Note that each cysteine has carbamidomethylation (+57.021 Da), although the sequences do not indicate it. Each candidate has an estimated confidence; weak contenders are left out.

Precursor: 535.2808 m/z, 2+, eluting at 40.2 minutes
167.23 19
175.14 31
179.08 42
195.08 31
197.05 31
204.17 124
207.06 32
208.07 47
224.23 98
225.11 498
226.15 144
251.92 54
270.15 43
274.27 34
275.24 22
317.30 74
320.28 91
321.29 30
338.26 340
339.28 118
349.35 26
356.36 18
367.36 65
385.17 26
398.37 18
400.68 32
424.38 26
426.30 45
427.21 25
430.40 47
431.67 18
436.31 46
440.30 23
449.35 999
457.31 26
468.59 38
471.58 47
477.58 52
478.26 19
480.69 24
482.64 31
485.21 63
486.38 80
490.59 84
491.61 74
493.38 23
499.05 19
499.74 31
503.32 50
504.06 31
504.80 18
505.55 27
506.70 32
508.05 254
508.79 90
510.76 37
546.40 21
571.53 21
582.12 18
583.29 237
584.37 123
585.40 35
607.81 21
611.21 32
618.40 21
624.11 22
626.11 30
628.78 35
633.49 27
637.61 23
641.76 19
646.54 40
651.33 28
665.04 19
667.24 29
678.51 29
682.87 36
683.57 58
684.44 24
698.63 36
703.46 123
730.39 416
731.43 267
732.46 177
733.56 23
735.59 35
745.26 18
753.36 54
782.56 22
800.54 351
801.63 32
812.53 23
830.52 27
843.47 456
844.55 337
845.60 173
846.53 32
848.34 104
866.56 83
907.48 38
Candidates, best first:
1. DGPPGSEIIGK (firm)
Calculated mass: 1068.5451 Da; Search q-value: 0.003; Measured neutral mass: 1068.547 Da
Assigned peaks:
204.17  y2
317.30  y3
430.40  y4
703.46  y7
800.54  y8
449.35  y9++
270.15  b3
367.36  b4
424.38  b5
753.36  b8
866.56  b9
782.56  y8-H2O
848.34  b9-H2O
801.63  y8 M+1

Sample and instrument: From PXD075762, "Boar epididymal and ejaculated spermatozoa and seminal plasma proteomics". The sample was sourced from Sus scrofa domesticus. Conditions of this sample: strain: Pietrain; material: ejaculated spermatozoa; health: mature fertile; fraction: gel band 18; extract: SDS extraction, SDS-PAGE in-gel tryptic digest. Proteins were cut into peptides with trypsin. Measured on LTQ Orbitrap Velos (CID). The fragment scans are low resolution (about ±0.5 m/z).